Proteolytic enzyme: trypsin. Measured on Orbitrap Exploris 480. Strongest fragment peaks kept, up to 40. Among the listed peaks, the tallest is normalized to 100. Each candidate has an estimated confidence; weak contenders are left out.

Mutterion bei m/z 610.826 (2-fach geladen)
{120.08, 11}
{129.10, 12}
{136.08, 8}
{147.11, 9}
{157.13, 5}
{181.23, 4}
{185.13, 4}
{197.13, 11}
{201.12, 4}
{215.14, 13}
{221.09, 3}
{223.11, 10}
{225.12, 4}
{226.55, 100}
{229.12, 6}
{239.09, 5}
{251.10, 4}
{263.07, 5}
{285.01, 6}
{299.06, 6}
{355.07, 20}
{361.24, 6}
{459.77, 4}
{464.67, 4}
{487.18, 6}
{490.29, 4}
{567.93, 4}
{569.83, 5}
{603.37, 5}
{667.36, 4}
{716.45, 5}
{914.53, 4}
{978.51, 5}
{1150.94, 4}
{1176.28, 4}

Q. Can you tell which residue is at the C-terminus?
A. The residue is lysine (K).

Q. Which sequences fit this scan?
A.
1. EIDM[+15.9949]LLELTK, 99%

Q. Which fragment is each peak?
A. y(1)-H2O (129.10), y(1) (147.11), a(2) (215.14), b(2)-H2O (225.12), y(3) (361.24), b(4)-H2O (487.18), y(4) (490.29), y(5) (603.37), y(6) (716.45), y(8) (978.51)